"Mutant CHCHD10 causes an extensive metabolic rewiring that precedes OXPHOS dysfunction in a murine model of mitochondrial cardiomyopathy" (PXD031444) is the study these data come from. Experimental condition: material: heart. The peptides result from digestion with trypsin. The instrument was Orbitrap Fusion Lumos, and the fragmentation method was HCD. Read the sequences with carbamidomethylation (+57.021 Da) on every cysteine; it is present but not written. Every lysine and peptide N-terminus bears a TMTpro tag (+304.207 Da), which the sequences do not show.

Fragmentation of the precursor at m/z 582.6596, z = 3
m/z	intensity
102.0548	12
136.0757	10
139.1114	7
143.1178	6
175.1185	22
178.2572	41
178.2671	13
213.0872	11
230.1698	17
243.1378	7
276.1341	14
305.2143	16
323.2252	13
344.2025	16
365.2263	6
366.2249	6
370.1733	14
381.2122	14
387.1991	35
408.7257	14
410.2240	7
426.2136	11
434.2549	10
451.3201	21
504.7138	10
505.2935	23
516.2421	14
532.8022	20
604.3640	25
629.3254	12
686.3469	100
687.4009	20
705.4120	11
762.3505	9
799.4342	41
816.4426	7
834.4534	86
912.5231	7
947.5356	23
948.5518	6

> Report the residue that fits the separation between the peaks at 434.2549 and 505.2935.
Gap 71.0386: alanine (A), residue mass 71.0371.

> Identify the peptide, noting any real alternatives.
1. EAVTEILGIEPDR 99%

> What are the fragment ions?
686.35 → y6
834.45 → b5
799.43 → y7
387.20 → y3
604.36 → b3
505.29 → b2
947.54 → b6
175.12 → y1
687.40 → b4-H2O
305.21 → tag ion
516.24 → y4
370.17 → y3-NH3
102.05 → imm E
629.33 → y5
213.09 → internal PD
705.41 → b4
434.25 → b1
912.52 → y8
816.44 → b5-H2O

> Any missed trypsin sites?
Count: 0.

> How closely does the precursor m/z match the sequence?
Computed m/z 582.6583, giving +2.2 ppm error.

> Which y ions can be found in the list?
y1, y3, y4, y5, y6, y7 and y8.

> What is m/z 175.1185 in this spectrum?
The signal at m/z 175.1185 is annotated y1: the last residue (R), charge 1+.